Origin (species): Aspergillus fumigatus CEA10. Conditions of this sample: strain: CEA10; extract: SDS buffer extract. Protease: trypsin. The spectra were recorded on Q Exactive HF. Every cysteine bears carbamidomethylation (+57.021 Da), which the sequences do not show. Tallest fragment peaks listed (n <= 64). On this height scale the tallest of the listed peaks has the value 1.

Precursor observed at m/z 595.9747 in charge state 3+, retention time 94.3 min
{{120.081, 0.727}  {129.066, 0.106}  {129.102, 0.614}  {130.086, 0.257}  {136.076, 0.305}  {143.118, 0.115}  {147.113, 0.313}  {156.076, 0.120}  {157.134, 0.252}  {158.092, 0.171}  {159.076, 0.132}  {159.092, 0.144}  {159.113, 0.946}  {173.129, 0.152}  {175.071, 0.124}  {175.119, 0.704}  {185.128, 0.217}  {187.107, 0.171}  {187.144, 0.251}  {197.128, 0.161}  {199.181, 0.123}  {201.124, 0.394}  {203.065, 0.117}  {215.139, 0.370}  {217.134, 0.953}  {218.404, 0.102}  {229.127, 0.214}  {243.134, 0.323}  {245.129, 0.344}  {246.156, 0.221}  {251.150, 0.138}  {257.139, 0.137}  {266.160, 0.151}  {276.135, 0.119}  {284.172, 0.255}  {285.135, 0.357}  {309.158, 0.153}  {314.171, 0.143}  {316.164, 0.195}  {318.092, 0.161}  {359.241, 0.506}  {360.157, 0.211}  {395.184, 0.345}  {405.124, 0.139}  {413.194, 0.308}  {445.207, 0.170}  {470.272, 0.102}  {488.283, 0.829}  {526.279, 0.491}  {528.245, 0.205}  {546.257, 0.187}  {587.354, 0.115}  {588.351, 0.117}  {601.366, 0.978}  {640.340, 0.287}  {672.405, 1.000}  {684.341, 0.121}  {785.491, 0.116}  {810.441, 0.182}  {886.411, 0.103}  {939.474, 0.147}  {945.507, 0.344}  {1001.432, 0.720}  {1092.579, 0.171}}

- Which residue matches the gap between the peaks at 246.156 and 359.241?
  Taking the difference yields 113.085, in agreement with leucine or isoleucine (L/I), residue mass 113.084.

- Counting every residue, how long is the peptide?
  It has 16 residues.

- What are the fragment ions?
  672.405 = y6, 601.366 = y5, 488.283 = y4, 120.081 = F immonium, 1001.432 = b9, 175.119 = y1, 359.241 = y3, 526.279 = b4, 215.139 = int. LE-CO, 285.135 = b2, 395.184 = b3-H2O, 243.134 = int. LE, 413.194 = b3, 157.134 = int. IA-CO, 246.156 = y2, 185.128 = int. IA, 229.127 = y2-NH3, 158.092 = y1-NH3, 318.092 = int. SDD, 314.171 = int. ALE, 405.124 = int. SSDD, 257.139 = a2, 159.076 = int. AS, 175.071 = int. SS, 684.341 = b6, 276.135 = int. FQ, 203.065 = int. SD, 785.491 = y7, 886.411 = b8, 470.272 = y4-H2O

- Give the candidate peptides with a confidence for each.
  HFQIASSDDLALEIAR
Probability: 99%